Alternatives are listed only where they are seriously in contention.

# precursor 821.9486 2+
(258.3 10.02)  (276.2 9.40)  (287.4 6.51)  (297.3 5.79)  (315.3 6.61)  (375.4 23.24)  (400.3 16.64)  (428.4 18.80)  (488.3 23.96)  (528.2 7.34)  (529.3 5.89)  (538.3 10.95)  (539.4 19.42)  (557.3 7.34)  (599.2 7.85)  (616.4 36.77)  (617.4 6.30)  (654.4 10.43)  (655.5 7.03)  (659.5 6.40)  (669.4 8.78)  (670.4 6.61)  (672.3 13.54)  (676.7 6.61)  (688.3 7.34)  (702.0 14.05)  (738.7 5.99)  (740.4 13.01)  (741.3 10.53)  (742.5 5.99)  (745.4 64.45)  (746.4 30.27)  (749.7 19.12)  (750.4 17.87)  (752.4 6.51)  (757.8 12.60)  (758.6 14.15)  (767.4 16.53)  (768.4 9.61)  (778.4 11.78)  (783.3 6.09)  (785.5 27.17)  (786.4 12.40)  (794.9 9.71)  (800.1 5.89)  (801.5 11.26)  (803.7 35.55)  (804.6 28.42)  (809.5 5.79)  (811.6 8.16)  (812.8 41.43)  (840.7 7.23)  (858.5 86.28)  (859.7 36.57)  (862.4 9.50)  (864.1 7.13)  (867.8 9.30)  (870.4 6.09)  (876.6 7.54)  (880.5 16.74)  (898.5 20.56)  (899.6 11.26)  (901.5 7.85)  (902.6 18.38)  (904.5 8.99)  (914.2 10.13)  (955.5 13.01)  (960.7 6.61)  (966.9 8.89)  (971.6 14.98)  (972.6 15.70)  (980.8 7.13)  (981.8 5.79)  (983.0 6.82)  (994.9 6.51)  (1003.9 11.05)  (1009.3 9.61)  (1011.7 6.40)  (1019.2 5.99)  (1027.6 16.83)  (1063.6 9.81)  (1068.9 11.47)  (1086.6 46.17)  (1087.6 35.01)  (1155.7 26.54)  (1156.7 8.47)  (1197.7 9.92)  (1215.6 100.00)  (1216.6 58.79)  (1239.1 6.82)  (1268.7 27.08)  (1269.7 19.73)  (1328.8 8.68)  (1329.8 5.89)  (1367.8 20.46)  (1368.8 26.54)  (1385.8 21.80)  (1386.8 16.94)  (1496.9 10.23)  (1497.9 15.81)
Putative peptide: SGIGIEDILEQIVEK
Assignment confidence: 0.99
Mods: none
Formula: C72H123N17O26
Theoretical neutral mass: 1641.8825 Da
Precursor mass error: +0.1 ppm
Intensity explained: 66%
Cleavages seen: 13 of 14
Measured neutral mass: 1641.883 Da
Fragment matches: 276.2 -> y2; 375.4 -> y3; 488.3 -> y4; 616.4 -> y5; 745.4 -> y6; 858.5 -> y7; 971.6 -> y8; 1086.6 -> y9; 1215.6 -> y10; 1328.8 -> y11; 1385.8 -> y12; 778.4 -> y14^2; 258.3 -> b3; 315.3 -> b4; 428.4 -> b5; 557.3 -> b6; 672.3 -> b7; 785.5 -> b8; 898.5 -> b9; 1027.6 -> b10; 1155.7 -> b11; 1268.7 -> b12; 1367.8 -> b13; 1496.9 -> b14; 1197.7 -> y10-18; 1368.8 -> y12-17; 297.3 -> b4-18; 539.4 -> b6-18; 654.4 -> b7-18; 767.4 -> b8-18; 880.5 -> b9-18; 287.4 -> a4; 400.3 -> a5; 812.8 -> prec-18^2; 617.4 -> y5 13C; 746.4 -> y6 13C; 768.4 -> b8-18 13C; 786.4 -> b8 13C; 859.7 -> y7 13C; 899.6 -> b9 13C; 1087.6 -> y9 13C; 1156.7 -> b11 13C; 1216.6 -> y10 13C; 1269.7 -> b12 13C; 1329.8 -> y11 13C; 1386.8 -> y12 13C

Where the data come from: Organisms in this study: Bathymodiolus thermophilus and Bathymodiolus azoricus. The proteins underwent trypsin digestion. The fragment scans are low resolution (about ±0.5 m/z).